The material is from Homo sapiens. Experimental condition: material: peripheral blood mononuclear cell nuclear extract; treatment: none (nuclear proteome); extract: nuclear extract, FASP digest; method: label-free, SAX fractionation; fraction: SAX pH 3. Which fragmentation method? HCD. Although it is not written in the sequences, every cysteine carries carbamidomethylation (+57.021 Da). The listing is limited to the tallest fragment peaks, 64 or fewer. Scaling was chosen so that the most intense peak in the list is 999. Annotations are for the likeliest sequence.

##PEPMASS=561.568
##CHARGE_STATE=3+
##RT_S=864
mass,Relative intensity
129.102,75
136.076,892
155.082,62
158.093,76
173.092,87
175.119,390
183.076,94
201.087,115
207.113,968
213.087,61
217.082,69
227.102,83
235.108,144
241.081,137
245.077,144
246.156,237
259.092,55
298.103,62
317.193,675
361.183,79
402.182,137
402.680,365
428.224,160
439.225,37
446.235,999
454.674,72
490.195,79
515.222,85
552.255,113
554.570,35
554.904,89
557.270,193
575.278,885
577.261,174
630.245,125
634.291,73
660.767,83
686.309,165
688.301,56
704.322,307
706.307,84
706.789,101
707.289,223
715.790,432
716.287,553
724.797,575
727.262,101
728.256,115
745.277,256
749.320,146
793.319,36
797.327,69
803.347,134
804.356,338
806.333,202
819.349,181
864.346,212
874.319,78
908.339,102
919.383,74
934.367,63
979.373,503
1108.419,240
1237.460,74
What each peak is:
- 175.119: y1
- 246.156: y2
- 317.193: y3
- 446.235: y4
- 575.278: y5
- 704.322: y6
- 819.349: y7
- 934.367: y8
- 660.767: y11^2
- 724.797: y12^2
- 806.333: y13^2
- 235.108: b2
- 634.291: b5
- 749.320: b6
- 864.346: b7
- 979.373: b8
- 490.195: b8^2
- 1108.419: b9
- 1237.460: b10
- 158.093: y1-17
- 428.224: y4-18
- 557.270: y5-18
- 686.309: y6-18
- 715.790: y12-18^2
- 716.287: y12-17^2
- 797.327: y13-18^2
- 207.113: a2
- 173.092: internal EA-28
- 183.076: internal EA-18
- 201.087: internal EA
- 217.082: internal DE-28
- 241.081: internal EE-18
- 245.077: internal DE
- 259.092: internal EE
- 515.222: internal QRN(deam)D
- 136.076: imm. Y
Ranking:
#1 AYQRN(deam)DDDEEEAAR [probable]
Calculated mass: 1681.6816 Da | Share of listed intensity explained: 76% | From protein: Caldesmon (CALD1, Q05682) | Protein positions: 26-39 | Protein's organism: Homo sapiens